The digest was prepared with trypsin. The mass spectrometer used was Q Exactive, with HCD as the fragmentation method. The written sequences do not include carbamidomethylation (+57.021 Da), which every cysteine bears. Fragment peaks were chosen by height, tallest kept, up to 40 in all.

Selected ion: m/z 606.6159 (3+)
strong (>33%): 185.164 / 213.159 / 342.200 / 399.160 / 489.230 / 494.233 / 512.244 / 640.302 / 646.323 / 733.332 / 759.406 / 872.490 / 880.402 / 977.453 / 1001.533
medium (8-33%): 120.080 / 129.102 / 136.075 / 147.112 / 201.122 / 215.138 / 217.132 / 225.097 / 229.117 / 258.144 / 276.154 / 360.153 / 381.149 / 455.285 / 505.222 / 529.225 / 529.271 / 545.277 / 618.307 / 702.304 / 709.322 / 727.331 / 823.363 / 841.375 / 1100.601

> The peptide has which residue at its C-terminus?
K, lysine.

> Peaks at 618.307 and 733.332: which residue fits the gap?
The step is 115.025; aspartate (D) has residue mass 115.027 and matches it.

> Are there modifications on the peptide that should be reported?
No modification to report.

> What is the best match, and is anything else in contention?
1. HSSSLQSNPFDINDEK (prob. 99%)

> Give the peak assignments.
147.11 is y1, 276.15 is y2, 505.22 is y4, 618.31 is y5, 733.33 is y6, 880.40 is y7, 977.45 is y8, 489.23 is y8++, 225.10 is b2, 399.16 is b4, 512.24 is b5, 640.30 is b6, 727.33 is b7, 841.38 is b8, 129.10 is y1-H2O, 258.14 is y2-H2O, 381.15 is b4-H2O, 494.23 is b5-H2O, 709.32 is b7-H2O, 823.36 is b8-H2O, 201.12 is SL internal, 229.12 is DI internal, 360.15 is PFD internal, 702.30 is PFDIND internal, 120.08 is F immonium

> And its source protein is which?
Vacuolar membrane protein YNL058C (YNL058C, P53947), residues 142 to 157.